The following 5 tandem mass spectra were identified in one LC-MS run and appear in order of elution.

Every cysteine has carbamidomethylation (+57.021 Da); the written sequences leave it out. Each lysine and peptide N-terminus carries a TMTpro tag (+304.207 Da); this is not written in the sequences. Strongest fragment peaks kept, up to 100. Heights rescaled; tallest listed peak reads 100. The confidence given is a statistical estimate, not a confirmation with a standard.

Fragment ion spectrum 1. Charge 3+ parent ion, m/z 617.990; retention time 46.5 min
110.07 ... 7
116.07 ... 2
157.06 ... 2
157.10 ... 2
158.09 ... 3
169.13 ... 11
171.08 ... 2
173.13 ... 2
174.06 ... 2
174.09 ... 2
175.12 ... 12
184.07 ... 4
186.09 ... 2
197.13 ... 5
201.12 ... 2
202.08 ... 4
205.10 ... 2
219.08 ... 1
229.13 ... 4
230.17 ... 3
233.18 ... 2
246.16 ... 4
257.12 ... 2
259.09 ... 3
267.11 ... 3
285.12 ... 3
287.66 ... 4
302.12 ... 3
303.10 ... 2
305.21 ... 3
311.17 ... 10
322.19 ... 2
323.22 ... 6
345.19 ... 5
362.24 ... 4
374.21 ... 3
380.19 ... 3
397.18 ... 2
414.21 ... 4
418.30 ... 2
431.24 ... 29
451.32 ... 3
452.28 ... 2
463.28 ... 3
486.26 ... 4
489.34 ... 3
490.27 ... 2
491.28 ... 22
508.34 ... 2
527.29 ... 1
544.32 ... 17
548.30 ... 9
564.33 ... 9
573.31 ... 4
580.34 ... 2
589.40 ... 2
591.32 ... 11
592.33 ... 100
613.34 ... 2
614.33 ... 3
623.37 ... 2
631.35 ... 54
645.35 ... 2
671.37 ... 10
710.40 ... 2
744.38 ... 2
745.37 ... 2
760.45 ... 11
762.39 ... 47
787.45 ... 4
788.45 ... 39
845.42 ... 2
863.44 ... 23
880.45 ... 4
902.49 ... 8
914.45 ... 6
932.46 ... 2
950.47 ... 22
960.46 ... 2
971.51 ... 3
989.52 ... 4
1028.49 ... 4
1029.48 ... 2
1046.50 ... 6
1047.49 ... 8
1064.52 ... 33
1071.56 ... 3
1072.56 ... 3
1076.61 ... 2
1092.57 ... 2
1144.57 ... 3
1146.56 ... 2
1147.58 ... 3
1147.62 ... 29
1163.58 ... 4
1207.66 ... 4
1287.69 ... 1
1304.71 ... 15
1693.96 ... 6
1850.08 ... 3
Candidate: GETPVNSTMSIGQAR (confidence 0.99)
Modifications: only the fixed ones
Theoretical neutral mass: 1850.9481 Da
Intensity explained: 73%
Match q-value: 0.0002
Organism: Rattus norvegicus
Observed mass: 1850.948 Da
Peak annotations: {"y1": 175.12, "y2": 246.16, "y3": 374.21, "y4": 431.24, "y5": 544.32, "y6": 631.35, "y7": 762.39, "y8": 863.44, "y9": 950.47, "y10": 1064.52, "y11": 1163.58, "b1": 362.24, "b2": 491.28, "b3": 592.33, "b5": 788.45, "b6": 902.49, "b7": 989.52, "y1-NH3": 158.09, "y2-NH3": 229.13, "y4-NH3": 414.21, "y5-NH3": 527.29, "y6-H2O": 613.34, "y6-NH3": 614.33, "y7-H2O": 744.38, "y7-NH3": 745.37, "y8-H2O": 845.42, "y9-H2O": 932.46, "y10-H2O": 1046.50, "y10-NH3": 1047.49, "y11-NH3": 1146.56, "b4-H2O": 671.37, "b7-H2O": 971.51, "b8-H2O": 1072.56, "a2": 463.28, "a3": 564.33, "a5": 760.45, "internal PV-CO": 169.13, "internal SI-CO": 173.13, "internal NS-CO": 174.09, "internal NS-H2O": 184.07, "internal GQ": 186.09, "internal PV": 197.13, "internal SI": 201.12, "internal NS": 202.08, "internal MS": 219.08, "internal GQA": 257.12, "internal PVN": 311.17, "cleaved tag": 305.21}

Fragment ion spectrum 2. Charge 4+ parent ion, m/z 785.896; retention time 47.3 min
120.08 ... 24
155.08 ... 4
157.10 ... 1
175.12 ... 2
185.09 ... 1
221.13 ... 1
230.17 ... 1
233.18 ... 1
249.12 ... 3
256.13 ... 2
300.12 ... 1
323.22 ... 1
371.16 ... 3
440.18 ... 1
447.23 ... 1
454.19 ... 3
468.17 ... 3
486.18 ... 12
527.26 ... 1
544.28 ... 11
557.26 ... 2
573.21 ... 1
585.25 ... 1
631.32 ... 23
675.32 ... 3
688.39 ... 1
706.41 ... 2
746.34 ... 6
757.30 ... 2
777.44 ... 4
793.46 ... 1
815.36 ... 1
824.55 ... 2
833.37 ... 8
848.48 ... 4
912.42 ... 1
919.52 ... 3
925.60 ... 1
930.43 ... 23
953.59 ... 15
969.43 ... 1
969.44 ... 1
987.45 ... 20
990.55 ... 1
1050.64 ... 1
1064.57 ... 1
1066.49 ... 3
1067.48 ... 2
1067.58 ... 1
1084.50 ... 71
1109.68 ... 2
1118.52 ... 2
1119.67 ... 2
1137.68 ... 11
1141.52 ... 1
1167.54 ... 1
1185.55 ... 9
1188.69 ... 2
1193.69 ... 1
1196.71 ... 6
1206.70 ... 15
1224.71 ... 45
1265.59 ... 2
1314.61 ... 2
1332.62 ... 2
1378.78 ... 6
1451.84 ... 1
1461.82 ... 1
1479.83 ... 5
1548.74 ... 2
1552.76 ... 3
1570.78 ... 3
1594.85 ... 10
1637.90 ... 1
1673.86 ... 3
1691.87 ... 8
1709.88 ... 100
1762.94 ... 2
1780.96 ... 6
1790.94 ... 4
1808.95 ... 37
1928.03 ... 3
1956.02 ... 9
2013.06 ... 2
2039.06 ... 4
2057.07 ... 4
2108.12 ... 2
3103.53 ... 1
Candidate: SKEPSSPGTDDVFTPGPSDSPGSQR (confidence 0.99)
Modifications: only the fixed ones
Theoretical neutral mass: 3139.5555 Da
Intensity explained: 91%
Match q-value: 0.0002
Organism: Rattus norvegicus
Observed mass: 3139.555 Da
Peak annotations: {"y1": 175.12, "y4": 447.23, "y5": 544.28, "y6": 631.32, "y7": 746.34, "y8": 833.37, "y9": 930.43, "y10": 987.45, "y11": 1084.50, "y12": 1185.55, "y13": 1332.62, "b2": 824.55, "b3": 953.59, "b4": 1050.64, "b5": 1137.68, "b6": 1224.71, "b8": 1378.78, "b9": 1479.83, "b10": 1594.85, "b11": 1709.88, "b12": 1808.95, "b13": 1956.02, "b14": 2057.07, "y5-NH3": 527.26, "y8-H2O": 815.36, "y9-H2O": 912.42, "y10-H2O": 969.44, "y11-H2O": 1066.49, "y11-NH3": 1067.48, "y12-H2O": 1167.54, "y13-H2O": 1314.61, "b5-H2O": 1119.67, "b6-H2O": 1206.70, "b9-H2O": 1461.82, "b11-H2O": 1691.87, "b12-H2O": 1790.94, "b14-H2O": 2039.06, "a3": 925.60, "a5": 1109.68, "a6": 1196.71, "a9": 1451.84, "a12": 1780.96, "a13": 1928.03, "p++": 1570.78, "internal PG": 155.08, "internal PS-CO": 157.10, "internal PS": 185.09, "internal FT-CO": 221.13, "internal FT": 249.12, "internal PGT": 256.13, "internal PSD": 300.12, "internal PGTD": 371.16, "internal PGPSD": 454.19, "internal PGTDD": 486.18, "internal PGTDDV": 585.25, "imm(F)": 120.08}
Apparently also in the isolation window: QTTAAAAATFSEQVGGGSGGAGR/3 at m/z 786.07, with y9 675.32, b4 706.41, b5 777.44, b6 848.48, b7 919.52, b8 990.55, y13 1118.52, y14 1265.59

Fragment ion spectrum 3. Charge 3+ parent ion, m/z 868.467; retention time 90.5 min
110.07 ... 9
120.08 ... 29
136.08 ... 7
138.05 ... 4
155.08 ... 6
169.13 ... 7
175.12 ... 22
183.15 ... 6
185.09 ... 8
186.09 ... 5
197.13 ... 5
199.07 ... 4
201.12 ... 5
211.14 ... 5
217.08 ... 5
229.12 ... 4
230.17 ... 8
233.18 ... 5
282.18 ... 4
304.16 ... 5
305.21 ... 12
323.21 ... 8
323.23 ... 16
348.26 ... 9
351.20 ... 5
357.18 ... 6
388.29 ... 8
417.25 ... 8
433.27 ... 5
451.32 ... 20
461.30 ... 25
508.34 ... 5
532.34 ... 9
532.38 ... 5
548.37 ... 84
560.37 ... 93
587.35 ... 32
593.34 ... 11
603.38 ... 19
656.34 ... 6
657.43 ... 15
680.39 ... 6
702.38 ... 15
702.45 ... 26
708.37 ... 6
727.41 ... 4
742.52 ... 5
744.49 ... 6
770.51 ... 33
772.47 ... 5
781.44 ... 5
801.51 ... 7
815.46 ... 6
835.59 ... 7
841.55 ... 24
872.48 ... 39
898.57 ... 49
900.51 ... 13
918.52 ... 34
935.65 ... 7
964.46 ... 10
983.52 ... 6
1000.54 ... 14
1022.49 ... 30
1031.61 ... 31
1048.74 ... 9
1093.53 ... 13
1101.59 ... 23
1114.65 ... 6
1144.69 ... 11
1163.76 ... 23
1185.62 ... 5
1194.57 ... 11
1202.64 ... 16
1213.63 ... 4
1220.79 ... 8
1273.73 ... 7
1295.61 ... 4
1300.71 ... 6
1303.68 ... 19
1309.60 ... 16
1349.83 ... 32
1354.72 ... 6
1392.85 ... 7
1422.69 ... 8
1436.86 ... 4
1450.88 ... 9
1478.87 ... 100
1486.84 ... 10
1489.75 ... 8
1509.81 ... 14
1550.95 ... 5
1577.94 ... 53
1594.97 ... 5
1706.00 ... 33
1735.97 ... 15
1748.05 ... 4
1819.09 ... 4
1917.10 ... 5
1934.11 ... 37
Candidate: GVVPLAGTDGETTTQGLDGLLER (confidence 0.99)
Modifications: only the fixed ones
Theoretical neutral mass: 2602.3775 Da
Intensity explained: 33%
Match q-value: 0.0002
Organism: Rattus norvegicus
Observed mass: 2602.379 Da
Peak annotations: {"y1": 175.12, "y2": 304.16, "y3": 417.25, "y5": 587.35, "y6": 702.38, "y7": 815.46, "y8": 872.48, "y9": 1000.54, "y10": 1101.59, "y11": 1202.64, "y12": 1303.68, "y14": 1489.75, "b2": 461.30, "b3": 560.37, "b4": 657.43, "b5": 770.51, "b6": 841.55, "b7": 898.57, "b9": 1114.65, "b11": 1300.71, "y9-NH3": 983.52, "y11-NH3": 1185.62, "a3": 532.38, "a5": 742.52, "internal PLA": 282.18, "cleaved tag": 305.21}
Apparently also in the isolation window: KVVLDGEEVQIDILDTAGQEDYAAIR/4 at m/z 867.97, with y5 593.34, y6 708.37, b3 935.65, y9 1022.49, b4 1048.74, y10 1093.53, b5 1163.76, y11 1194.57, b6 1220.79, y12 1309.60, b7 1349.83, y13 1422.69, b8 1478.87, b9 1577.94, b10 1706.00, b11 1819.09, b12 1934.11

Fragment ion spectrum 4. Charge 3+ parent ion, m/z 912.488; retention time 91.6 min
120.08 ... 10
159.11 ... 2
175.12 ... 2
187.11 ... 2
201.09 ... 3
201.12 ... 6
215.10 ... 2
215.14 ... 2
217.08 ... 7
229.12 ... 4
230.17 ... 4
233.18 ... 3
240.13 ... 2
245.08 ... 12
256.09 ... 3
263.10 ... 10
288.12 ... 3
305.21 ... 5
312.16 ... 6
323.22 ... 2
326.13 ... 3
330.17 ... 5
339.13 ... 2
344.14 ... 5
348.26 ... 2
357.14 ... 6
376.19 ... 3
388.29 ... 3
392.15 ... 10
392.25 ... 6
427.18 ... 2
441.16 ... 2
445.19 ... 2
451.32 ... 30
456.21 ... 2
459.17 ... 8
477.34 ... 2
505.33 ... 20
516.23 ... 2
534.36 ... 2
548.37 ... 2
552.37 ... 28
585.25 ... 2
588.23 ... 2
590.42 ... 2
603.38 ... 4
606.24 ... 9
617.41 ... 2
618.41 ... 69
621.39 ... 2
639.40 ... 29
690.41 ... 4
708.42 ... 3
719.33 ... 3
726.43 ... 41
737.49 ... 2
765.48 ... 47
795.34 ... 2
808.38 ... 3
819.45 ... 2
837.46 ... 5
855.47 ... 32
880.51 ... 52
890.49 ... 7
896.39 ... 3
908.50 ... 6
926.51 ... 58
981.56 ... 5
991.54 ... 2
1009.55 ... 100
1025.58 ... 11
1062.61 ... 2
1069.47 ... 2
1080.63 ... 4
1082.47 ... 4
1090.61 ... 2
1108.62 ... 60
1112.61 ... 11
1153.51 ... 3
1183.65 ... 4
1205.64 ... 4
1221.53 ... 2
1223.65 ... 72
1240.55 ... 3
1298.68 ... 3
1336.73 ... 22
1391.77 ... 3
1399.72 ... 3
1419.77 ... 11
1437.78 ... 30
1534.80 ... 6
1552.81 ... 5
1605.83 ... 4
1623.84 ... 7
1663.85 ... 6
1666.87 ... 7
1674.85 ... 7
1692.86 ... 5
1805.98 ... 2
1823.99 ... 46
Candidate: SIIFDEVDLTDASVAESSTK (confidence 0.99)
Modifications: only the fixed ones
Theoretical neutral mass: 2734.4410 Da
Intensity explained: 85%
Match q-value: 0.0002
Organism: Rattus norvegicus
Observed mass: 2734.442 Da
Peak annotations: {"y1": 451.32, "y2": 552.37, "y3": 639.40, "y4": 726.43, "y5": 855.47, "y6": 926.51, "y7": 1025.58, "y8": 1112.61, "y9": 1183.65, "y10": 1298.68, "y11": 1399.72, "b1": 392.25, "b2": 505.33, "b3": 618.41, "b4": 765.48, "b5": 880.51, "b6": 1009.55, "b7": 1108.62, "b8": 1223.65, "b9": 1336.73, "b10": 1437.78, "b11": 1552.81, "b12": 1623.84, "y2-H2O": 534.36, "y3-H2O": 621.39, "y4-H2O": 708.42, "y5-H2O": 837.46, "y6-H2O": 908.50, "b6-H2O": 991.54, "b7-H2O": 1090.61, "b8-H2O": 1205.64, "b10-H2O": 1419.77, "b11-H2O": 1534.80, "b12-H2O": 1605.83, "b13-H2O": 1692.86, "a2": 477.34, "a3": 590.42, "a4": 737.49, "a6": 981.56, "a7": 1080.63, "internal SV-CO": 159.11, "internal SV": 187.11, "internal AE": 201.09, "internal EV-CO": 201.12, "internal VD": 215.10, "internal LT": 215.14, "internal TD": 217.08, "internal EV": 229.12, "internal DE": 245.08, "internal FD": 263.10, "internal TDA": 288.12, "internal DLT-H2O": 312.16, "internal DEV-H2O": 326.13, "internal DLT": 330.17, "internal DEV": 344.14, "internal IFD": 376.19, "internal FDE": 392.15, "internal DLTD": 445.19, "internal DEVD": 459.17, "imm(F)": 120.08, "cleaved tag": 305.21}

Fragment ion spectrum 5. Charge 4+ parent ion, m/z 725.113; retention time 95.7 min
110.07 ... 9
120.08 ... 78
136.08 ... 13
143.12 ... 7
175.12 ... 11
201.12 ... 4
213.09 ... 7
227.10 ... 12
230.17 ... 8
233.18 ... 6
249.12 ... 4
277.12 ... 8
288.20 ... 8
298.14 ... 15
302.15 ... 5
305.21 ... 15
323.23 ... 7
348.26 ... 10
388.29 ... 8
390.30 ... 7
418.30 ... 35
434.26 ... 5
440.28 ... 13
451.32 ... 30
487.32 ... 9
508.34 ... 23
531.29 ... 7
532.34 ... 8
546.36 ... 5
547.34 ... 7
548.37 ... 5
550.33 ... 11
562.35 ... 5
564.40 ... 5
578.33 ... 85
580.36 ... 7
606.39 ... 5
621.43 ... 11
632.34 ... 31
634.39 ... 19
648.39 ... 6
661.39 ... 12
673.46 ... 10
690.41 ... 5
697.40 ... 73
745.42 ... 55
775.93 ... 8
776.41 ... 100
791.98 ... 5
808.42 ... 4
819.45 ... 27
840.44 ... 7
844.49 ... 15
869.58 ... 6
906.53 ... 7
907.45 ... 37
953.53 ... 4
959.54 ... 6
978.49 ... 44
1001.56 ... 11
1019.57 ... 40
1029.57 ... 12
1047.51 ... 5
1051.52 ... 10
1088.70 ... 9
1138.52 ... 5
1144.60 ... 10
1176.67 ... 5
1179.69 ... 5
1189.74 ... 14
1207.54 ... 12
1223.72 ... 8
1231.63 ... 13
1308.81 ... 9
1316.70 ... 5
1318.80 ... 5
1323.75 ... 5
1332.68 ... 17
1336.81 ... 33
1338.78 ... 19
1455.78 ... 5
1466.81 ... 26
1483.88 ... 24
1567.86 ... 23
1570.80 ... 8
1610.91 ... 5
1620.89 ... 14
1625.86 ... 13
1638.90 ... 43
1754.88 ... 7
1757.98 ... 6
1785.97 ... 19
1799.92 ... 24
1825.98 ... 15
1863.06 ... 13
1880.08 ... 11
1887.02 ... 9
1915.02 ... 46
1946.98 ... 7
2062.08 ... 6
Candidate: LNEDMACSVAGITSDANVLTNELR (confidence 0.99)
Modifications: only the fixed ones
Theoretical neutral mass: 2896.4231 Da
Intensity explained: 29%
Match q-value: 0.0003
Organism: Rattus norvegicus
Observed mass: 2896.423 Da
Peak annotations: {"y1": 175.12, "y2": 288.20, "y4": 531.29, "y5": 632.34, "y6": 745.42, "y7": 844.49, "y9": 1029.57, "y10": 1144.60, "y11": 1231.63, "y12": 1332.68, "b1": 418.30, "b2": 532.34, "b3": 661.39, "b4": 776.41, "b5": 907.45, "b6": 978.49, "b7": 1138.52, "b8-H2O": 1207.54, "a1": 390.30, "cleaved tag": 305.21}

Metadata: The sample analysed here came from Rattus norvegicus. The sample: material: hippocampus; time: aged (70 weeks old at start); tmt mix: ethanol gavage and water gavage rats; fraction: 20. The peptides result from digestion with trypsin. The data come from Q Exactive HF.